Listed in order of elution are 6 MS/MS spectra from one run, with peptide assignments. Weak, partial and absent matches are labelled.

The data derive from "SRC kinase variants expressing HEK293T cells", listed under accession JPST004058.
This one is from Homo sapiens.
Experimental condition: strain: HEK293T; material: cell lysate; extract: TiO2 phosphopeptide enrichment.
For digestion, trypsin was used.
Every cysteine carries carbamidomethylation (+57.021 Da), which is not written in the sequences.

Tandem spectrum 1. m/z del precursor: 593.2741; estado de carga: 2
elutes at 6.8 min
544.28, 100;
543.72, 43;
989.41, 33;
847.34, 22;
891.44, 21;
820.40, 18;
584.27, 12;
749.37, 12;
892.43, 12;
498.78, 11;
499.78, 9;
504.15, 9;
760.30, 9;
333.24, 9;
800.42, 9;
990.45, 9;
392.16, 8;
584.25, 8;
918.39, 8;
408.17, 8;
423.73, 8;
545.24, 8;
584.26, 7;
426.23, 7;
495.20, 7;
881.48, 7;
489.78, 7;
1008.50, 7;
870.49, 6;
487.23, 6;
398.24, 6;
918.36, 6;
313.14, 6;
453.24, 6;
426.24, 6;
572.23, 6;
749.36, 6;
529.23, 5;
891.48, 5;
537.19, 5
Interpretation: PVAASTCS(+79.97)GKK 0.60; PVAAST(+79.97)CSGKK 0.15; another sequence or form 0.25
Positional isomers that this scan does not fully resolve.
Assignments for the first candidate:
760.30  y6
847.34  y7
918.36  y8
989.41  y9
495.20  y9(2+)
426.23  b5
749.36  y7-H3PO4
820.40  y8-H3PO4
891.44  y9-H3PO4
398.24  a5
544.28  prec-H3PO4(2+)
584.26  prec-H2O(2+)

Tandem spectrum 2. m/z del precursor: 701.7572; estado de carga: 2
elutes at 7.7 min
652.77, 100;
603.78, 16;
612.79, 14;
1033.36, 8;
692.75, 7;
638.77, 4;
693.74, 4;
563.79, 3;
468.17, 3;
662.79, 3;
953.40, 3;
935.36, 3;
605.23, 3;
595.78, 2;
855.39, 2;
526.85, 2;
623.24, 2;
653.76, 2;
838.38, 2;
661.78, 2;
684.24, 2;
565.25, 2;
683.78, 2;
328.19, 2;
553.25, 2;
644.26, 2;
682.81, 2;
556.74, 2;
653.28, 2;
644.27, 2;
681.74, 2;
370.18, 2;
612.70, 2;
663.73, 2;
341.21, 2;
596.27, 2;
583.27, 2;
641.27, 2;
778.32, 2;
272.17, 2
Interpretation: SRGS(+79.97)PRY(+79.97)S(+79.97)PR 0.20; S(+79.97)RGSPRY(+79.97)S(+79.97)PR 0.15; another sequence or form 0.65
Positional isomers that this scan does not fully resolve.
Assignments for the first candidate:
272.17  y2
935.36  y6
370.18  b4-H3PO4
1033.36  b8-H3PO4
652.77  prec-H3PO4(2+)
692.75  prec-H2O(2+)

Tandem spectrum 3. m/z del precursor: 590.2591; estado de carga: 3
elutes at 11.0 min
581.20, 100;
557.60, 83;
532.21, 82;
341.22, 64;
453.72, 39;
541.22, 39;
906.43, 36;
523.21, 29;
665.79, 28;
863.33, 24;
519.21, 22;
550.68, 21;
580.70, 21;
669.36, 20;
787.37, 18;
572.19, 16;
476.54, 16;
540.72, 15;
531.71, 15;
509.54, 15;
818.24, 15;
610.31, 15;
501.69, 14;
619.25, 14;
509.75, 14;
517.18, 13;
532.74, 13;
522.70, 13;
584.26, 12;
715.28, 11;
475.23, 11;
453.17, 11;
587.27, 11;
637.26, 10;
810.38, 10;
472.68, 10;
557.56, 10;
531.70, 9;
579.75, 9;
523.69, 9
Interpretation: PGDGGS(+79.97)PSKPSDHEPPK 0.75; PGDGGSPS(+79.97)KPSDHEPPK 0.15
Positional isomers that this scan does not fully resolve.
From protein: Insulin receptor substrate 4 (IRS4, O14654)
Assignments for the first candidate:
341.22  y3
906.43  y8
453.72  y8(2+)
863.33  b9
787.37  y16-H3PO4(2+)
453.17  b6-H3PO4
637.26  b8-H3PO4
532.74  b12-H3PO4(2+)
665.79  b14-H3PO4(2+)
557.60  prec-H3PO4(3+)
584.26  prec-H2O(3+)

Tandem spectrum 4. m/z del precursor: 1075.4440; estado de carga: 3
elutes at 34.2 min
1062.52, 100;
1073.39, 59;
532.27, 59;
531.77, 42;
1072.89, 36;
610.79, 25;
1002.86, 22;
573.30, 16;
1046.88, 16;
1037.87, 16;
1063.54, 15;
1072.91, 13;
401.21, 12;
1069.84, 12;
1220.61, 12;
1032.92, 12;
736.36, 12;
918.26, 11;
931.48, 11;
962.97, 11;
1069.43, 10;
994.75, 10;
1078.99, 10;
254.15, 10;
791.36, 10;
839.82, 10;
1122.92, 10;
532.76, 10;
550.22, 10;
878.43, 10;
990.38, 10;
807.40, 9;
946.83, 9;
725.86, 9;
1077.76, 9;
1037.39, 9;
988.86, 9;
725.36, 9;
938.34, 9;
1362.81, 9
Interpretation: EEGAY(+79.97)ETGSGGAEEEAEDLSAPSAAYTAEPR 0.35; EEGAYETGS(+79.97)GGAEEEAEDLSAPSAAYTAEPR 0.10; EEGAYET(+79.97)GSGGAEEEAEDLSAPSAAYTAEPR 0.10; EEGAYETGSGGAEEEAEDLS(+79.97)APSAAYTAEPR 0.05; another sequence or form 0.40
Positional isomers that this scan does not fully resolve.
Assignments for the first candidate:
401.21  y3
573.30  y5
736.36  y6
807.40  y7
878.43  y8
1062.52  y10
531.77  y10(2+)
1220.61  y12
610.79  y12(2+)
1069.43  prec-H2O(3+)

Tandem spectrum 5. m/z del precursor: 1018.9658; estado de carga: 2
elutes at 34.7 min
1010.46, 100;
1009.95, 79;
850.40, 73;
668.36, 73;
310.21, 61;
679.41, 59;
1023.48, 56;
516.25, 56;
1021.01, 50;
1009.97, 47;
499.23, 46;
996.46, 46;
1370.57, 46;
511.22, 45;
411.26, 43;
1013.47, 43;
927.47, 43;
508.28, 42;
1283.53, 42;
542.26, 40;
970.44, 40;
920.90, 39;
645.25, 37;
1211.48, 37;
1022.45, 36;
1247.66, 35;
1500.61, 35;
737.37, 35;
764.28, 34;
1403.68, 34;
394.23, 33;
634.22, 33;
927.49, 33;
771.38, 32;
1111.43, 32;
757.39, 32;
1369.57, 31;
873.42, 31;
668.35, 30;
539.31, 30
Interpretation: PVLTQESATYIAEEY(+79.97)SR 0.60; PVLTQESATYIAEEYS(+79.97)R 0.30; PVLTQESATY(+79.97)IAEEYSR 0.05
Positional isomers that this scan does not fully resolve.
From protein: DNA replication licensing factor MCM3 (MCM3, P25205)
Assignments for the first candidate:
634.22  y4
1211.48  y9
1369.57  y11
920.90  y15(2+)
970.44  y16(2+)
310.21  b3
411.26  b4
539.31  b5
668.36  b6
927.47  b9
1403.68  b13
737.37  b7-H2O
1009.95  prec-H2O(2+)
1010.46  prec-NH3(2+)
1370.57  y11 M+1

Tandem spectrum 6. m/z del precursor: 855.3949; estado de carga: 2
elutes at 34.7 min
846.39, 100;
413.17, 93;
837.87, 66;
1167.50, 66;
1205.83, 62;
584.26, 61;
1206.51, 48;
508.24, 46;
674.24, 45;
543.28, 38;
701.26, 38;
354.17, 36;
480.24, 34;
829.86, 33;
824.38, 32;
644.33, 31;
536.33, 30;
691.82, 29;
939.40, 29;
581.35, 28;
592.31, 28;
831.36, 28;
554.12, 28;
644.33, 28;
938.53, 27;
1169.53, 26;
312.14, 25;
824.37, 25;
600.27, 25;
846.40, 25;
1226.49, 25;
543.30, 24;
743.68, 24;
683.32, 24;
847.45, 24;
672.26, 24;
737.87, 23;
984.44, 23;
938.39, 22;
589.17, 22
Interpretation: QAETLTQDY(+79.97)IITPH 0.35; another sequence or form 0.65
Assignments:
354.17  y3
938.39  y7
1167.50  y9
584.26  y9(2+)
543.28  b5
644.33  b6
413.17  b4-NH3
1226.49  b10-NH3
846.39  prec-H2O(2+)